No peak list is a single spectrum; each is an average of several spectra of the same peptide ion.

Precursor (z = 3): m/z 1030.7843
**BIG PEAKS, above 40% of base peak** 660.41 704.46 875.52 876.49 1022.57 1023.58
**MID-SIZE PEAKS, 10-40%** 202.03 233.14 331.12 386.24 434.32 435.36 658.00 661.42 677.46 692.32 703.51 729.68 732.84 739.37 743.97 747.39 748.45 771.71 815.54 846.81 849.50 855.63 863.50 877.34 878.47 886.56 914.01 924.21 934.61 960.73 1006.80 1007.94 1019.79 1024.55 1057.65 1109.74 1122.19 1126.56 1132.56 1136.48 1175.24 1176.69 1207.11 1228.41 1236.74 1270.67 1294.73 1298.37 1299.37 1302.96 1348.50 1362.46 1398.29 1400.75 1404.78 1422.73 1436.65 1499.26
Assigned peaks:
b2: 202.03
b4: 386.24
y4: 434.32
y6: 660.41
y6 isotope: 661.42
y13^2+: 692.32
y7: 747.39
y9: 875.52
y9 isotope: 876.49
y10: 1022.57
b21-H2O^2+: 1207.11
y12: 1236.74
b11: 1362.46
Peptide call: SNPSPYM(+15.99)FFM(+15.99)QDN(+0.98)DFTLFGASPESSLK (prob. 0.85)
Modified residues: oxidation on M7, oxidation on M10 and deamidation on N13
Formula: C138H196N30O47S2
Cleavages seen: 10 of 26
From protein: Anthranilate synthase component 1 (trpE, P00895)
Protein positions: 287-313
Order not fixed by the main ion series: S1-N2, P3-S4, P5-Q11, D12-D14, T16-L17, G19-A20, P22-E23, S24-K27

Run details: The sample originates from Escherichia coli. Fragmentation was carried out by HCD. Fragment m/z values are accurate only to about 0.5.